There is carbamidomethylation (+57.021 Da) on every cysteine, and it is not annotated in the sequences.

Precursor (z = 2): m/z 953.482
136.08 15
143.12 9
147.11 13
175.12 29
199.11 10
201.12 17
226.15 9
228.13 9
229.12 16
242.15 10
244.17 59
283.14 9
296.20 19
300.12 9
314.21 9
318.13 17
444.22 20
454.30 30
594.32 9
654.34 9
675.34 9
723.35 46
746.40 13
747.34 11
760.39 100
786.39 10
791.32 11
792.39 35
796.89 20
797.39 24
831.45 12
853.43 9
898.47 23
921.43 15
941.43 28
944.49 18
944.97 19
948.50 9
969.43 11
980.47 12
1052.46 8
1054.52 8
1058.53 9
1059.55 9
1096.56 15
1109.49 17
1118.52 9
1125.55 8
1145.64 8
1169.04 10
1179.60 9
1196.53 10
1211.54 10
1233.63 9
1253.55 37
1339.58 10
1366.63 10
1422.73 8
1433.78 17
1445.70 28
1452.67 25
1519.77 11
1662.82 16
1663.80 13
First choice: LSIFPDHGDGGDGALPLPK (high)
PTMs: none; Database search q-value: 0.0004; Stretches of unproven order: L1-S2, P5-D6, G8-D12, G13-A14, P16-L17
Matched peaks:
m/z 147.11: y1
m/z 201.12: b2
m/z 226.15: y2-H2O
m/z 242.15: int GAL
m/z 244.17: y2
m/z 296.20: b3-H2O
m/z 314.21: b3
m/z 454.30: y4
m/z 723.35: y15^2
m/z 796.89: y16^2
m/z 797.39: y16^2 iso1
m/z 853.43: y17^2
m/z 944.49: precursor-H2O^2
m/z 944.97: precursor-NH3^2
m/z 1096.56: y12
m/z 1211.54: b12
m/z 1233.63: y13
m/z 1339.58: b14
m/z 1445.70: y15
m/z 1452.67: b15
m/z 1662.82: b17

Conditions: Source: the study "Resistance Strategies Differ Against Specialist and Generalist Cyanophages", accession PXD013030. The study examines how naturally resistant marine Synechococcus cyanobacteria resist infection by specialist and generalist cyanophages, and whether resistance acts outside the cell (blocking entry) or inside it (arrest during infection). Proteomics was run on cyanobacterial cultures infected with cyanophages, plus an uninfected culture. Sample conditions: organism: Synechococcus; treatment: cyanophage infection. The enzyme used for digestion was trypsin. Tandem mass spectra were obtained on Q Exactive by means of HCD fragmentation.